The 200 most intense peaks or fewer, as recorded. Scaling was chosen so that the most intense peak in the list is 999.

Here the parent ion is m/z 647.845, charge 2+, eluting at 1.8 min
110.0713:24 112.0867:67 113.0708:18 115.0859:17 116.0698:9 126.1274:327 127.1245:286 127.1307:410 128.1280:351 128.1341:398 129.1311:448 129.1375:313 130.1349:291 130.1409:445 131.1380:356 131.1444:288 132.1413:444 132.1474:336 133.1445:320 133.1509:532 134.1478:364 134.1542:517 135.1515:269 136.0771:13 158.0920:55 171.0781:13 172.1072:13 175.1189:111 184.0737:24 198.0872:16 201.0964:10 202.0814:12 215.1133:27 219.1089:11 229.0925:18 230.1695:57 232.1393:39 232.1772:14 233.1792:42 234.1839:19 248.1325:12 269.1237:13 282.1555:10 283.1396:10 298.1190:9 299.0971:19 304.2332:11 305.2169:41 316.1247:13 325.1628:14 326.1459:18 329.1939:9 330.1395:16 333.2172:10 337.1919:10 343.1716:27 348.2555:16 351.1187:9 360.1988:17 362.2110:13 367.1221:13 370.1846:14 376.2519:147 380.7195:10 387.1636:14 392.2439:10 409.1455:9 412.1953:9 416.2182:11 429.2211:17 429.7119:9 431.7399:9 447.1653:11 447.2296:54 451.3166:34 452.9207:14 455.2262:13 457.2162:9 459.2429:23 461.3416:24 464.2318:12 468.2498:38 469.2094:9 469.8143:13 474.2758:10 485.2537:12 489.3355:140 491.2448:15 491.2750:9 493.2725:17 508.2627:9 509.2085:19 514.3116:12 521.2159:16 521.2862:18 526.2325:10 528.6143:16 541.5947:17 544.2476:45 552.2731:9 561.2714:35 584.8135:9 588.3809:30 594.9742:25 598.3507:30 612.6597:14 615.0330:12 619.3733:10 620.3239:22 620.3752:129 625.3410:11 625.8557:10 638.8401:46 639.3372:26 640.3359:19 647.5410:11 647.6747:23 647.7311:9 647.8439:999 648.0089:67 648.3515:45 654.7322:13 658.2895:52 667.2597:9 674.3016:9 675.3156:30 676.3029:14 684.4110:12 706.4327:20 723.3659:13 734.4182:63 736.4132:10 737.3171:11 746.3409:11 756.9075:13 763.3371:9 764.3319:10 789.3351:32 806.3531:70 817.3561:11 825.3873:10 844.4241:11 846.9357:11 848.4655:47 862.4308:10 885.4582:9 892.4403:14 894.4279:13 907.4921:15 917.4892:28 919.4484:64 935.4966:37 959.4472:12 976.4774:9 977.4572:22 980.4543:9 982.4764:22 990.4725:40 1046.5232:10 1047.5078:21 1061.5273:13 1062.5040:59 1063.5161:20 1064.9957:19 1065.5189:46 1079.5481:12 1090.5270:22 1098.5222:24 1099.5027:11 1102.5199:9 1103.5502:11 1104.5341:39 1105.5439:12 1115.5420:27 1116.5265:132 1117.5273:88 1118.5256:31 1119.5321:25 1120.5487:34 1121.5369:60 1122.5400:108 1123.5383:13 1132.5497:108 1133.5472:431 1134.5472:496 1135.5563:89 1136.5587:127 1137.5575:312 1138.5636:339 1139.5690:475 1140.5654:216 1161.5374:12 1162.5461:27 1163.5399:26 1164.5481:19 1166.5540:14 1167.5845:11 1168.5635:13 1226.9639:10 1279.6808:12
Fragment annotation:
175.1189: y1 +R
232.1393: y2 +G
360.1988: y3 +Q
447.2296: y4 +S
561.2714: y5 +N
675.3156: y6 +N
806.3531: y7 +M
919.4484: y8 +L
376.2519: b1 +(+304.21)-A
489.3355: b2 +L
620.3752: b3 +M
734.4182: b4 +N
848.4655: b5 +N
935.4966: b6 +S
158.0920: y1-NH3
215.1133: y2-NH3
343.1716: y3-NH3
429.2211: y4-H2O
544.2476: y5-NH3
658.2895: y6-NH3
789.3351: y7-NH3
917.4892: b6-H2O
1046.5232: b7-NH3
1103.5502: b8-NH3
348.2555: a1
461.3416: a2
907.4921: a6
638.8401: parent-H2O²⁺
647.8439: parent²⁺
316.1247: internal NNS
330.1395: internal NSQ
387.1636: internal NSQG
447.1653: internal MNNS
112.0867: R-NH3 immonium
305.2169: intact tag
126.1274: tag reporter
127.1245: tag reporter
127.1307: tag reporter
128.1280: tag reporter
128.1341: tag reporter
129.1311: tag reporter
129.1375: tag reporter
130.1349: tag reporter
130.1409: tag reporter
131.1380: tag reporter
131.1444: tag reporter
132.1413: tag reporter
132.1474: tag reporter
133.1445: tag reporter
133.1509: tag reporter
134.1478: tag reporter
134.1542: tag reporter
135.1515: tag reporter
639.3372: parent-H2O²⁺ isotope
648.3515: parent²⁺ isotope
Proposed peptide: (+304.21)-ALMNNSQGR 99%
PTMs: a TMTpro tag on the N-terminus | Formula: C46[13C]7H92N16[15N]2O17S | Calculated monoisotopic mass: 1293.6784 Da | Explained intensity: 64% | Backbone bonds with an ion: 8 of 8 | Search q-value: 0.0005 | Stretches of unproven order: none

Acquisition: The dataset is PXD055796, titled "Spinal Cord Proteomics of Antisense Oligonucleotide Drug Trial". Species of origin: Homo sapiens. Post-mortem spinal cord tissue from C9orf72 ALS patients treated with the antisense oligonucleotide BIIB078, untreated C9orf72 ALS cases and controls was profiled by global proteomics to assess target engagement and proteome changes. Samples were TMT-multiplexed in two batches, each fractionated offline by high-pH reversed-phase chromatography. Sample conditions: run type: fraction series; material: spinal cord tissue; extract: high-pH reversed-phase peptide fraction; fraction: 86. enzyme=trypsin. How were the spectra acquired? On Orbitrap Astral, using HCD.